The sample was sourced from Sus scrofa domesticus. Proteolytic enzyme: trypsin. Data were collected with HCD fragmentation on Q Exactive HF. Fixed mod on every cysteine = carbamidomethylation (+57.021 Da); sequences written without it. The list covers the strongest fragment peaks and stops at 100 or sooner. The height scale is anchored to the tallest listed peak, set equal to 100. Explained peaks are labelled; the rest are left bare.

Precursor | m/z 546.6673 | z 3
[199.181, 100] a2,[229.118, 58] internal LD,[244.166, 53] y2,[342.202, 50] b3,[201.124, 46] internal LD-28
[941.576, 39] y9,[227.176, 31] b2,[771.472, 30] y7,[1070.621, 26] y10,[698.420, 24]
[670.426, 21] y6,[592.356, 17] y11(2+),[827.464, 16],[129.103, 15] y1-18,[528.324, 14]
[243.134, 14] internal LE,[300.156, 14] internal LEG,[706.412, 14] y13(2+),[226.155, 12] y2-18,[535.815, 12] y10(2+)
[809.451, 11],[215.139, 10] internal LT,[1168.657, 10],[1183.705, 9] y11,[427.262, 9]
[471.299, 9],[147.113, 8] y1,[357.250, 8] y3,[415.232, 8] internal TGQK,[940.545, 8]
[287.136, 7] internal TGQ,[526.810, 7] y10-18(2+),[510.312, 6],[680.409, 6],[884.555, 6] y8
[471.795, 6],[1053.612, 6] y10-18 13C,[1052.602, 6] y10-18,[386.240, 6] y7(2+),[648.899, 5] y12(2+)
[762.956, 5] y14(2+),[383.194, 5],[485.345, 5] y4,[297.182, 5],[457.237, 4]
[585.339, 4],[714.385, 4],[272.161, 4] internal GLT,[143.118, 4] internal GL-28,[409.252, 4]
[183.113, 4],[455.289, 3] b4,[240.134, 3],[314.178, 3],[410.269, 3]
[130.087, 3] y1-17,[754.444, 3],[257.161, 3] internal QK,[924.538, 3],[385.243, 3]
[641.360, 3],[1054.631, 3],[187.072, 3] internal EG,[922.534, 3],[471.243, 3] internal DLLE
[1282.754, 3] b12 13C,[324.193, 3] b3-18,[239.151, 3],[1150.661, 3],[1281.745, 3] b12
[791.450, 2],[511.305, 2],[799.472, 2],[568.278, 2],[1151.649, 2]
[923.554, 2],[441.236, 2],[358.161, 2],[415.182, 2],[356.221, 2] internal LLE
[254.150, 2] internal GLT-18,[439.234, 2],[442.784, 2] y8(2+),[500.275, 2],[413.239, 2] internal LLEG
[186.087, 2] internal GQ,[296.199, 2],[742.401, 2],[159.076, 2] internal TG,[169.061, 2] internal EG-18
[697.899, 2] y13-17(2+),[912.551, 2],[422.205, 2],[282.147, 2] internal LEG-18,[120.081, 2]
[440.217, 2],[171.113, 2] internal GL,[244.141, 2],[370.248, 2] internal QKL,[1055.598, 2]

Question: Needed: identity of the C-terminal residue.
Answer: The residue is lysine (K).

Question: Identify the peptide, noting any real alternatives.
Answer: LLDLLEGLTGQKLPK
Confidence: high
Not ruled out: n/a